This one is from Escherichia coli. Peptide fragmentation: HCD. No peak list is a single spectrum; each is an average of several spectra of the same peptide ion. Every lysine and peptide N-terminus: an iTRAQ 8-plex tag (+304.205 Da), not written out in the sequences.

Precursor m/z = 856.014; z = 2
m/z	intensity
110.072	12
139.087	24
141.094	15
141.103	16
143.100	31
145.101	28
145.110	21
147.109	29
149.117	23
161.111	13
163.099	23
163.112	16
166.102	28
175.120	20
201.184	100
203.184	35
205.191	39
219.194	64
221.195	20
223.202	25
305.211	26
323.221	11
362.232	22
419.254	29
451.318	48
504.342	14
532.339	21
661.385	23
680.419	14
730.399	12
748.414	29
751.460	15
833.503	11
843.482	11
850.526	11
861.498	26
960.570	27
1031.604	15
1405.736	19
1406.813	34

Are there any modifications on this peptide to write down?
None to report.

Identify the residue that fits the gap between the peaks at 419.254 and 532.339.
The residue matching the gap of 113.085 is leucine or isoleucine (L/I), residue mass 113.084.

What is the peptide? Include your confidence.
GGIESIVATQK (confidence 99%)

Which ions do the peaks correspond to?
- y_1, 451.318
- b_5, 748.414
- b_2, 419.254
- b_7, 960.570
- b_6, 861.498
- cleaved tag, 305.211
- b_4, 661.385
- b_1, 362.232
- b_3, 532.339
- y_4, 751.460
- b_8, 1031.604
- a_3, 504.342
- y_3, 680.419
- b_5-H2O, 730.399
- b_6-H2O, 843.482
- y_5, 850.526
- y_5-NH3, 833.503

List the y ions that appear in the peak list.
y1, y3, y4 and y5.

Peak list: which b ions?
b1, b2, b3, b4, b5, b6, b7 and b8.

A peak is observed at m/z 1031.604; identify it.
The peak at m/z 1031.604 is the ion b_8, which here means the first 8 residues (GGIESIVA), charge 1+.